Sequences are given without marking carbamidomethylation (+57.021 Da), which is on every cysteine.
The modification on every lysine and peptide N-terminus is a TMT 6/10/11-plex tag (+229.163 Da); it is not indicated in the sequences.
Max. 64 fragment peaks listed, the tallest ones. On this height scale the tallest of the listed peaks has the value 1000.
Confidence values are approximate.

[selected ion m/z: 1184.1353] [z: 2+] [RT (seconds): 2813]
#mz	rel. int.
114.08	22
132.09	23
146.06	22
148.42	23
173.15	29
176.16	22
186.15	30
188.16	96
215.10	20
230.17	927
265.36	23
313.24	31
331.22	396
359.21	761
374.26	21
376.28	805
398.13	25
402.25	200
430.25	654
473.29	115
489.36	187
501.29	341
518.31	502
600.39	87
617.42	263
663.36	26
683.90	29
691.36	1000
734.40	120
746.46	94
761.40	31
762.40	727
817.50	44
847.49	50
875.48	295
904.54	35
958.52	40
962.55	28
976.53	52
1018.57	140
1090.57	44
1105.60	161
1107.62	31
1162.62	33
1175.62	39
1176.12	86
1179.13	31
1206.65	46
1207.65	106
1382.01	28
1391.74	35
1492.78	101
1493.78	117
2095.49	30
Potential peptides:
* EAAW[Trp->Kynurenin]AITNATSGGSAEQIK (0.90)
Bonds covered: 17 of 18; Protein match: Importin subunit alpha-5 (Kpna1, Q60960); Residues: 399-417; Taxon: Mus musculus
Identified fragments:
mz,ion
230.17,cleaved tag
331.22,a1
359.21,b1
376.28,y1
402.25,a2
430.25,b2
473.29,a3
489.36,y2
501.29,b3
600.39,y3-NH3
617.42,y3
663.36,a4
691.36,b4
734.40,a5
746.46,y4
762.40,b5
817.50,y5
847.49,a6
875.48,b6
904.54,y6
958.52,b7-H2O
976.53,b7
1018.57,y8
1090.57,b8
1105.60,y9
1175.62,parent-NH3++
1176.12,parent-NH3++ M+1
1206.65,y10
1391.74,y12
1492.78,y13
1493.78,y13 M+1

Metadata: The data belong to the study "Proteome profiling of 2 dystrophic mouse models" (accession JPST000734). Sample species: Mus musculus. Experimental condition: strain: C57BL/6 background; material: tibialis anterior muscle; health: mixed: healthy and Duchenne muscular dystrophy models; time: 16 weeks of age; multiplexed genotypes: wild type, mdx, mdx52 (3 mice each); fraction: IEF fraction 47. The peptides result from digestion with trypsin. Instrument = Q Exactive; fragmentation = HCD.